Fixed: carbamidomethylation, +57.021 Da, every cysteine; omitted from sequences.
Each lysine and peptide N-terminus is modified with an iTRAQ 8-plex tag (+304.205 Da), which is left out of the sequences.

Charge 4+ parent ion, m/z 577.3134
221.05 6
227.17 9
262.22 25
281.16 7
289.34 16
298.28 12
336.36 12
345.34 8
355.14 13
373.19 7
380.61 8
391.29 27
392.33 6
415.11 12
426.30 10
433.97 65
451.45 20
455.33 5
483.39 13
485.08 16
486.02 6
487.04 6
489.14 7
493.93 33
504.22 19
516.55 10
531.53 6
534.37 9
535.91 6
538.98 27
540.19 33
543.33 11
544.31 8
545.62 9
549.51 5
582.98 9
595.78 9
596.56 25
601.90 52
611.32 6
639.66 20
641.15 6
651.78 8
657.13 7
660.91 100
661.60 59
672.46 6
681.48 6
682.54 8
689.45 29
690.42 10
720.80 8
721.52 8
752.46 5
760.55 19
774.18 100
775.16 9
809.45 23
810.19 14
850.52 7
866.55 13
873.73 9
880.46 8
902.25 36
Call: EKPLDEPEAQGLESR, high, 99%
Mods: only the fixed ones
Monoisotopic mass: 2305.2375 Da
Intensity explained: 54%
Source protein: Death-inducer obliterator 1 (Dido1, A0A8I5ZXE0)
Residues the ladder does not order: E1-K2, P3-L4, P7-E8, S14-R15
Peak annotations:
262.22 → y2
345.34 → y6++
373.19 → y3-H2O
391.29 → y3
392.33 → y3 iso1
433.97 → b2++
493.93 → y9++
504.22 → y4
538.98 → b4++
543.33 → y5-H2O
549.51 → y10-H2O++
596.56 → b5++
660.91 → b6++
689.45 → y6
690.42 → y6 iso1
720.80 → y13++
760.55 → y7
774.18 → b8++
809.45 → b9++
866.55 → b2
873.73 → b10++
902.25 → b11++

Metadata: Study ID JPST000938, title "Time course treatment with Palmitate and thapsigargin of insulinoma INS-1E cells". Derived from Rattus rattus. Proteins were subjected to digestion with trypsin. Peptides were fragmented with CID and the spectra were recorded on LTQ Orbitrap Velos. Fragment tolerance: 0.5 m/z.